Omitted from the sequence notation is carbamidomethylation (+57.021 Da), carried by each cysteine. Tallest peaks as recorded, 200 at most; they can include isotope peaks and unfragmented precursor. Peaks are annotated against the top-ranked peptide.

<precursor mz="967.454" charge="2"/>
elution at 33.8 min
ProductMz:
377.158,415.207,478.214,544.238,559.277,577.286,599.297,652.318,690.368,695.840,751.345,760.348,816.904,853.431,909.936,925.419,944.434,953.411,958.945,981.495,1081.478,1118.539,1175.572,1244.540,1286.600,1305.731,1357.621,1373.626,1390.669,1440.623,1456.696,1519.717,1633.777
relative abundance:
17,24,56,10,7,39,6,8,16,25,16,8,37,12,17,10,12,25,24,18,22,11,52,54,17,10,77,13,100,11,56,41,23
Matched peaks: y4 (478.214), y5 (577.286), y6 (690.368), y7 (853.431), y8 (981.495), y9 (1118.539), y10 (1175.572), y11 2+ (652.318), y12 (1390.669), y12 2+ (695.840), y13 (1519.717), y13 2+ (760.348), y14 2+ (816.904), y15 2+ (909.936), b3 (415.207), b4 (544.238), b8 (953.411), b9 (1081.478), b10 (1244.540), b11 (1357.621), b12 (1456.696), y5-H2O (559.277), y11-NH3 (1286.600), y12-NH3 (1373.626), y13-H2O 2+ (751.345), a8 (925.419), precursor-NH3 2+ (958.945)
Best hit: DWLESQGHQYIVTDDK
Conf.: confident
Modifications: none | Molecular formula: C85H124N22O30 | Monoisotopic mass: 1932.8854 Da

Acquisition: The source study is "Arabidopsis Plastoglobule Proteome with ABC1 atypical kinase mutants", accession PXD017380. Material from Arabidopsis thaliana was analysed. Experimental condition: strain: Col-0; time: 2.5 weeks growth; medium: soil, 16 hour photoperiod. Proteins were subjected to digestion with trypsin. Instrument | Q Exactive.